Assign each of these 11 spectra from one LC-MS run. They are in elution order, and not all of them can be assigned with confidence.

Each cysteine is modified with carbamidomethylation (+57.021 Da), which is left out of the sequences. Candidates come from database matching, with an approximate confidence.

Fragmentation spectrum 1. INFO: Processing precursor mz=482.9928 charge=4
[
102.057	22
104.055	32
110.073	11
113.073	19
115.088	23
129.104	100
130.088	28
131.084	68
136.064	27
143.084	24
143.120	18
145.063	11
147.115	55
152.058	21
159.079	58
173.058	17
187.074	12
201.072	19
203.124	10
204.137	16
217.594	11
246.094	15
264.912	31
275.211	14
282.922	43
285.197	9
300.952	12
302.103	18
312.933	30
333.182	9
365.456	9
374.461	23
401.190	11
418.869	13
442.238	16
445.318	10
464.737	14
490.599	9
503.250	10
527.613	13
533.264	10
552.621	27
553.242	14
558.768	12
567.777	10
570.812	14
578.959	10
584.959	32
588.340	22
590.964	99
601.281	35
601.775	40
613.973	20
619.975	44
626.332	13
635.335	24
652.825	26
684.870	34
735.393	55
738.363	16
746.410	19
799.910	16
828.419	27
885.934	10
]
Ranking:
  ASN[+0.9840]GETVEKEHGEDGIKK	0.90
PTMs: deamidation on N3; Backbone bonds with an ion: 13 of 17; Order taken from the database: K9-E10, G12-D14, G15-I16
Ions assigned: 129.104 y1-H2O+, 590.964 y16+++, 131.084 a2+, 159.079 b2+, 735.393 y13++, 147.115 y1+, 619.975 y17+++, 684.870 y12++, 130.088 y1-NH3+, 552.621 y15+++, 828.419 y15++, 635.335 y11++, 102.057 E immonium, 746.410 y7+, 302.103 internal N[+0.9840]GE, 173.058 internal N[+0.9840]G, 799.910 y14++, 442.238 y8++, 275.211 y2+, 570.812 y10++, 626.332 y11-H2O++, 187.074 internal GE, 110.073 H immonium, 145.063 internal N[+0.9840]G-CO, 885.934 y16++, 445.318 y4+, 490.599 y13+++

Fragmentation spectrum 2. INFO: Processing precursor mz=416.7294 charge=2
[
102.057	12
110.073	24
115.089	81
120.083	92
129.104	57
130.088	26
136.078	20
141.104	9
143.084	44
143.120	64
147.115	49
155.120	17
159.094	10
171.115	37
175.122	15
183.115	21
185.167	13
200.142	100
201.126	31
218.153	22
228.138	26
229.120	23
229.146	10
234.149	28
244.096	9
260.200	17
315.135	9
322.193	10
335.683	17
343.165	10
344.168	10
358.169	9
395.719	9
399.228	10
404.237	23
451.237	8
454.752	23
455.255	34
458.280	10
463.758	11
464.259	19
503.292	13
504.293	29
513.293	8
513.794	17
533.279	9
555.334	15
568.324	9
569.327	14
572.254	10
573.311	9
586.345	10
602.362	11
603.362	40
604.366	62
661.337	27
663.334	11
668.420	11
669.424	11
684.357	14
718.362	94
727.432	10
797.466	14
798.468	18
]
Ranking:
  LGGAEWAK with an M+1 precursor	0.99
PTMs: none; Backbone bonds with an ion: 7 of 7; Order taken from the database: none
Ions assigned: 200.142 a3+, 718.362 y7+, 143.120 a2+, 129.104 y1-H2O+, 147.115 y1+, 171.115 b2+, 201.126 y2-NH3+, 661.337 y6+, 130.088 y1-NH3+, 228.138 b3+, 404.237 y3+, 218.153 y2+, 102.057 E immonium, 159.094 W immonium, 533.279 y4+, 315.135 internal GGAE

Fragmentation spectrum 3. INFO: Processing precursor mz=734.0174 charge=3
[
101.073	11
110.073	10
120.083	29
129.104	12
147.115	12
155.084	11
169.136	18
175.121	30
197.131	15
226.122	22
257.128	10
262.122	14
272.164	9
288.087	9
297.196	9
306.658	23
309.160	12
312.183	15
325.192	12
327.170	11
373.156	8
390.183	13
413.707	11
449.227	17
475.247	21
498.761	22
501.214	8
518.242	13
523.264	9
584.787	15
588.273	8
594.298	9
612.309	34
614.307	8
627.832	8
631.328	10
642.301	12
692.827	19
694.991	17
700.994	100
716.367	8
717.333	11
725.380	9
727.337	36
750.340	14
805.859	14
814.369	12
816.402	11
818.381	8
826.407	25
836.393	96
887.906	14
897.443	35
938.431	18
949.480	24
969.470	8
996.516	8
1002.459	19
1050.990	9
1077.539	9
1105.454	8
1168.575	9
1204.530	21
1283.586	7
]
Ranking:
  VPGATFQDTN[+0.9840]GDVAVDHYHR	0.99
PTMs: deamidation on N10; Backbone bonds with an ion: 17 of 19; Order taken from the database: G3-A4, G11-D12
Ions assigned: 700.994 y19+++, 727.337 y5+, 897.443 y7+, 612.309 y4+, 175.121 y1+, 120.083 F immonium, 826.407 y6+, 306.658 y4++, 226.122 internal PGA, 498.761 y8++, 1204.530 b12+, 475.247 y3+, 692.827 y12++, 1002.459 y18++, 169.136 a2+, 938.431 y16++, 449.227 y7++, 312.183 y2+, 584.787 y10++, 197.131 b2+, 750.340 y13++, 887.906 y15++, 805.859 y14-NH3++, 642.301 y11++, 325.192 b4+, 814.369 y14++, 101.073 Q immonium, 816.402 b8+, 155.084 internal PG, 327.170 internal PGAT, 413.707 y6++, 110.073 H immonium, 297.196 a4+, 594.298 y4-H2O+, 1168.575 y10+, 288.087 internal N[+0.9840]GD, 1050.990 y19++, 996.516 y8+, 1283.586 y11+

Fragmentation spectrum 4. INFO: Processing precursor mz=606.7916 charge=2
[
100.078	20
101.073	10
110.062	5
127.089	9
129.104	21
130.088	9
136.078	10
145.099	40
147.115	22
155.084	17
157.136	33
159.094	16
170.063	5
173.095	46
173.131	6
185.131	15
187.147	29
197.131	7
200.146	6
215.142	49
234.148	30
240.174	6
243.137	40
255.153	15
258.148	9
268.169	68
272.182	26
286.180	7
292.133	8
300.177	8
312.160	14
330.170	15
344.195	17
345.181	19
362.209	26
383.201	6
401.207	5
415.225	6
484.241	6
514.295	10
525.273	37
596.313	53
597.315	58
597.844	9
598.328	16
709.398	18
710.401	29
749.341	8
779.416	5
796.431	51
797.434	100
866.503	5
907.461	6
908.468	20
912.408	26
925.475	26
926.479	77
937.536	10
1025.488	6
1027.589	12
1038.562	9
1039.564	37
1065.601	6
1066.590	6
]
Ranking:
  WLYDEEQTK with an M+1 precursor	0.75
Ions assigned: 272.182 a2+, 912.408 y7+, 147.115 y1+, 129.104 y1-H2O+, 159.094 W immonium, 101.073 Q immonium, 136.078 Y immonium, 130.088 y1-NH3+, 300.177 b2+, 749.341 y6+, 1025.488 y8+

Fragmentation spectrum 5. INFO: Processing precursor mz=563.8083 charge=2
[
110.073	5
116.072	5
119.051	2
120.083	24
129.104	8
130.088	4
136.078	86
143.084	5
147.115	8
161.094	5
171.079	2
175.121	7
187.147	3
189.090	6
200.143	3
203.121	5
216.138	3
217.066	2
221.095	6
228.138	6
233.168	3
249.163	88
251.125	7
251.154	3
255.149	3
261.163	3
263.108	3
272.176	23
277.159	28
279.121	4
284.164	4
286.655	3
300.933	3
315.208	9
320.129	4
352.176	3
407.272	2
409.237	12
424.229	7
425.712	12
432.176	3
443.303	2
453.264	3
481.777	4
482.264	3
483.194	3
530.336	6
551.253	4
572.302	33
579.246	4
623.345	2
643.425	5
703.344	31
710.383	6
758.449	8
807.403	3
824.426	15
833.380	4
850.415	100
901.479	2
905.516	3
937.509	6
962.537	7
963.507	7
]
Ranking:
  STINSSEFLK with an M+1 precursor	0.90
PTMs: none; Backbone bonds with an ion: 6 of 9; Order taken from the database: S1-T2, S6-E7, F8-L9
Ions assigned: 120.083 F immonium, 824.426 y7+, 129.104 y1-H2O+, 147.115 y1+, 710.383 y6+, 937.509 y8+, 189.090 b2+, 161.094 a2+, 130.088 y1-NH3+, 284.164 b3-H2O+, 807.403 y7-NH3+, 407.272 y3+, 623.345 y5+, 171.079 b2-H2O+

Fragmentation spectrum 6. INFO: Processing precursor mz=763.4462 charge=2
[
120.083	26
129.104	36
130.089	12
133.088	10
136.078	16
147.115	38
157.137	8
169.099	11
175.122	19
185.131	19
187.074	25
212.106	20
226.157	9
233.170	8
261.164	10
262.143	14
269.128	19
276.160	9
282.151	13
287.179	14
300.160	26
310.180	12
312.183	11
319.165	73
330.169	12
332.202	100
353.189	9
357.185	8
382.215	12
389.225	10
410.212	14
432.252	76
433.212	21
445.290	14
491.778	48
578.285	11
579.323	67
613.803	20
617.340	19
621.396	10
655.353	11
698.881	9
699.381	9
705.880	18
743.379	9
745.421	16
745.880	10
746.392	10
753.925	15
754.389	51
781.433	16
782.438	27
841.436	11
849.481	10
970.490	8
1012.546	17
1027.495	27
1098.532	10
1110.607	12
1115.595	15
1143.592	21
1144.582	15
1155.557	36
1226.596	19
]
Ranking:
  KPAITTFNQLTYK with an M+1 precursor	0.50
Ions assigned: 147.115 y1+, 129.104 y1-H2O+, 120.083 F immonium, 136.078 Y immonium, 753.925 precursor-H2O++, 1115.595 y9+, 310.180 y2+, 130.089 y1-NH3+, 226.157 b2+, 699.381 y12++ iso1, 698.881 y12++

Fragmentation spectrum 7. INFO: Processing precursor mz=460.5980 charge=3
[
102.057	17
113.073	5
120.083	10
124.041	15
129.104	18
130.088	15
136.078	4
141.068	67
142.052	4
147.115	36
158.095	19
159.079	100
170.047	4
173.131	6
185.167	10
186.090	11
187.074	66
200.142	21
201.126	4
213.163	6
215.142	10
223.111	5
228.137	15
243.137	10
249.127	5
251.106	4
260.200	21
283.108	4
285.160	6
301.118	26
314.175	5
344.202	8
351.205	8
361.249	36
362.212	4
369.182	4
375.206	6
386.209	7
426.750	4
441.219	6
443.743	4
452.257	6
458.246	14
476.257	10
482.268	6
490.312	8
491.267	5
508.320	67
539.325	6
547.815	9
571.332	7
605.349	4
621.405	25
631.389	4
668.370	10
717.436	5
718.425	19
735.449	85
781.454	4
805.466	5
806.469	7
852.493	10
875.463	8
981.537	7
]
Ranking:
  NAVLEAIETYKK with an M+1 precursor	0.98
PTMs: none; Backbone bonds with an ion: 8 of 11; Order taken from the database: N1-A2, T9-K11
Ions assigned: 147.115 y1+, 158.095 a2+, 129.104 y1-H2O+, 102.057 E immonium, 130.088 y1-NH3+, 186.090 b2+, 852.493 y7+, 668.370 y5+, 547.815 y9++, 981.537 y8+, 482.268 y8-H2O++, 285.160 b3+, 539.325 y4+, 491.267 y8++, 781.454 y6+, 426.750 y7++, 136.078 Y immonium

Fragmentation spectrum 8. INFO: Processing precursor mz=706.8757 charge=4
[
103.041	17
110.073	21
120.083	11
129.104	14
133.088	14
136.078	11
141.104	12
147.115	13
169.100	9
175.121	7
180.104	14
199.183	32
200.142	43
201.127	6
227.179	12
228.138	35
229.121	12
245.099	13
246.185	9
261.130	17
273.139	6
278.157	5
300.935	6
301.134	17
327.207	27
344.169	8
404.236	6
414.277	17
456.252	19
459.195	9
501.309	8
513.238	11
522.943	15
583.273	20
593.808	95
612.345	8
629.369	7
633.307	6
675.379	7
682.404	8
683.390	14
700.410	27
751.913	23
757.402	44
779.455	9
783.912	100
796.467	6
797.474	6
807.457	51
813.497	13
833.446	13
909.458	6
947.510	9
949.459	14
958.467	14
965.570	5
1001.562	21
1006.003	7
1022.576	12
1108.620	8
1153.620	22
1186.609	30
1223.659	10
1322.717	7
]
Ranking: not identified

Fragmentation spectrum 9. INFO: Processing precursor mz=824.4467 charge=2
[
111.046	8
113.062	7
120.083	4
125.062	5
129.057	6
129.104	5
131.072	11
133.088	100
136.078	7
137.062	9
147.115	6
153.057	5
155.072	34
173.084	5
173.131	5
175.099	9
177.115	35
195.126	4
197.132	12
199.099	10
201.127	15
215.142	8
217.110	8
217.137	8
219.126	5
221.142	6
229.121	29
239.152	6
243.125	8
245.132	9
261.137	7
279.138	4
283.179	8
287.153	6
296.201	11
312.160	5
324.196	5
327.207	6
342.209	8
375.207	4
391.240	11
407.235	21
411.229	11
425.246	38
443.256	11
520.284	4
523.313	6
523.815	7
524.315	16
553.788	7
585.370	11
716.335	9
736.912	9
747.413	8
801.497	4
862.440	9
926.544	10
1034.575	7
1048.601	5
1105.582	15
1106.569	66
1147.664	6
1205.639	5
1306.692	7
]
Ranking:
  EVITVPFN[+0.9840]QVEPFK	0.98
PTMs: deamidation on N8; Backbone bonds with an ion: 9 of 13; Order taken from the database: E1-V2, P6-F7, Q9-V10, P12-F13
Ions assigned: 1106.569 y9+, 425.246 b4-H2O+, 229.121 b2+, 524.315 b5-H2O+, 201.127 a2+, 443.256 b4+, 391.240 y3+, 862.440 y7+, 716.335 internal PFN[+0.9840]QVE, 342.209 b3+, 747.413 y6+, 553.788 y9++, 1306.692 y11+, 147.115 y1+, 1205.639 y10+, 129.104 y1-H2O+, 324.196 b3-H2O+, 520.284 y4+, 120.083 F immonium

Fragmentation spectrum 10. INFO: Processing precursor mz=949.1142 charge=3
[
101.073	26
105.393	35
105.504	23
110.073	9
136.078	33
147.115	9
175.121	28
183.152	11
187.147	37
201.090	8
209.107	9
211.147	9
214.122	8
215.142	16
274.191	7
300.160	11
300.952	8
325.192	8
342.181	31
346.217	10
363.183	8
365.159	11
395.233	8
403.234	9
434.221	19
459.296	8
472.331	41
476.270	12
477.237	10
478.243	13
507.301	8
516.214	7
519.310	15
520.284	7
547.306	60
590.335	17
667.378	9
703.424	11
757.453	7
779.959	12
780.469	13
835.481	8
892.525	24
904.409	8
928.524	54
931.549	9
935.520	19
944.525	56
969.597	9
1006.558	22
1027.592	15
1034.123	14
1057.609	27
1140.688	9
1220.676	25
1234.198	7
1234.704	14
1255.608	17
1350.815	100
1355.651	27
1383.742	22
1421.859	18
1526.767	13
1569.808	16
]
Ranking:
  EIDTHPENM[+15.9949]DSYYNLATMLMLAQK with an M+1 precursor	0.75
  EIDTHPENM[+15.9949]DSYYN[+0.9840]LATMLMLAQK	0.05
  EIDTHPEN[+0.9840]M[+15.9949]DSYYNLATMLMLAQK	0.05
Ions assigned under the best match: 136.078 Y immonium, 101.073 Q immonium, 1006.558 y9+, 935.520 y8+, 590.335 y5+, 215.142 a2+, 703.424 y6+, 346.217 y3+, 110.073 H immonium, 147.115 y1+, 459.296 y4+

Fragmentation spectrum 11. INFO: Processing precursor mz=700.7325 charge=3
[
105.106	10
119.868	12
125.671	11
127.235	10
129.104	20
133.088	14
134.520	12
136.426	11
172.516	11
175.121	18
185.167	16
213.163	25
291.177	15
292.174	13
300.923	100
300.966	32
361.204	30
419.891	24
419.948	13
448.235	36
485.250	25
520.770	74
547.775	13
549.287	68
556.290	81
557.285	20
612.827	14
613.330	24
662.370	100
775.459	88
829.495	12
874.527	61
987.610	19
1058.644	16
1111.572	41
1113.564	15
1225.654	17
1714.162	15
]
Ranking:
  GGAPLKENMAAALVLLTSWR with an M+2 precursor	0.99
PTMs: none; Backbone bonds with an ion: 10 of 19; Order taken from the database: G1-A10
Ions assigned: 662.370 y5+, 775.459 y6+, 556.290 b12++, 520.770 b11++, 549.287 y4+, 874.527 y7+, 1111.572 b12+, 448.235 y3+, 361.204 y2+, 213.163 internal LV, 485.250 b10++, 613.330 b13++ iso1, 987.610 y8+, 175.121 y1+, 185.167 internal LV-CO, 1058.644 y9+, 612.827 b13++, 547.775 b12-NH3++

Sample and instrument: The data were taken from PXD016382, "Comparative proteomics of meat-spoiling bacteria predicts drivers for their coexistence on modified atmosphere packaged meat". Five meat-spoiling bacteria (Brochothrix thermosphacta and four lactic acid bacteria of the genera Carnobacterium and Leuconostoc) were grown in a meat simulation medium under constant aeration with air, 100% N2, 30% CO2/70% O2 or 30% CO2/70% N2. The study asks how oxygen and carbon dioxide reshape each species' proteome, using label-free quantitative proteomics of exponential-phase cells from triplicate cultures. Experimental condition: material: bacterial cells; medium: meat simulation medium; time: exponential growth phase. The protease used was trypsin. The spectra come from Q Exactive HF-X, and fragmentation was by HCD.